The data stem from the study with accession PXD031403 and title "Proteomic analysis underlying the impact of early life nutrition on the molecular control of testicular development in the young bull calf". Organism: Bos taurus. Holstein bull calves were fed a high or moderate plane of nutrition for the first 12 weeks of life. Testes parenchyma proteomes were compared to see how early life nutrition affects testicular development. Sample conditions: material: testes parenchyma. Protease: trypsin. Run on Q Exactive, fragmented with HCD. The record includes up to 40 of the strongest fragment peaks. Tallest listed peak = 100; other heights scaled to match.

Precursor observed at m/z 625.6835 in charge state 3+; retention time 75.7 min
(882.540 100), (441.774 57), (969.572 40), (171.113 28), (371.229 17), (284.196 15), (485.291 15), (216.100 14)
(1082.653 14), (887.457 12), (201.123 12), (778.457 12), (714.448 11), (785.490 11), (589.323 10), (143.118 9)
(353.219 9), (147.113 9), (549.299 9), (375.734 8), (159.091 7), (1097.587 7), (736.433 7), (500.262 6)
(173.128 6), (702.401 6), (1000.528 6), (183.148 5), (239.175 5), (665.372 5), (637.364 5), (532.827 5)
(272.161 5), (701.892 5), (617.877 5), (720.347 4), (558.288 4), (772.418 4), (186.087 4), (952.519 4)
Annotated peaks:
ion	m/z
b2	171.113
y7	887.457
b8	778.457
a2	143.118
y1	147.113
y9++	549.299
y9	1097.587
y8	1000.528
b7	665.372
y4	558.288
y6	772.418
Match: GLHTKGALPLDTITFYK
ID confidence: high
Matched intensity: 20%
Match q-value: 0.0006
Species: Bos taurus
Observed mass: 1874.029 Da
Residues the ladder does not order: G1-L2, H3-A7, T12-I13, T14-Y16